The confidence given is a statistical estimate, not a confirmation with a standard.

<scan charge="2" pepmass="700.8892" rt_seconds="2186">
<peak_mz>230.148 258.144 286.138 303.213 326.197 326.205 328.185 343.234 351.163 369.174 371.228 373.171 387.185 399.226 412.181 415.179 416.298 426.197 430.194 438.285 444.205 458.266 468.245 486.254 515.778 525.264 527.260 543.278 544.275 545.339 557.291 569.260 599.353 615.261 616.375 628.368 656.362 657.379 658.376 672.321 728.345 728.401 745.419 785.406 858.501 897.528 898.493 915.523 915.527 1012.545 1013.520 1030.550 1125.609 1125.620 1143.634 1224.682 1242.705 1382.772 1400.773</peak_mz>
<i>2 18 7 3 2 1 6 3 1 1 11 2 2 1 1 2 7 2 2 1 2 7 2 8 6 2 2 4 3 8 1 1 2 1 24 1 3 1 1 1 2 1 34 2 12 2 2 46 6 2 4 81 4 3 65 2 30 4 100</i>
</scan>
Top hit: SAVIDGLEAELKR (firm)
Modified residues: none
Molecular formula: C60H105N17O21
Intensity explained: 85%
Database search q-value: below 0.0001
Protein: GT1/WbuB-like N-acetyl-L-fucosamine transferase (CCNA_03998, A0A0H3IZA3)
Position in protein: 407-419
Organism: Caulobacter vibrioides
Observed mass: 1399.764 Da
Order not shown by the fragments: K12-R13
Peak annotations:
  1400.77 p
  1030.55 y9
  1143.63 y10
  745.42 y6
  1242.71 y11
  616.38 y5
  258.14 b3
  858.50 y7
  371.23 b4
  545.34 y4
  486.25 b5
  416.30 y3
  458.27 y8^2
  286.14 internal-IDG
  915.53 y8
  328.19 internal-VID
  515.78 y9^2
  543.28 b6
  1013.52 y9-NH3
  303.21 y2
  656.36 b7
  1125.62 y10-H2O
  343.23 a4
  599.35 y5-NH3
  785.41 b8
  525.26 b6-H2O
  230.15 a3
  1224.68 y11-H2O
  415.18 internal-DGLE
  898.49 y8-NH3
  1012.55 y9-H2O
  468.25 b5-H2O
  657.38 y12^2
  399.23 internal-AVID
  628.37 a7

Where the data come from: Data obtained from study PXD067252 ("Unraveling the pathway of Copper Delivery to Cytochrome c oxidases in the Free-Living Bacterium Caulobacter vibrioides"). The sample originates from Caulobacter vibrioides NA1000. Sample details: strain: NA1000; material: whole cells. The digestion used trypsin. The instrument in this experiment was timsTOF Pro.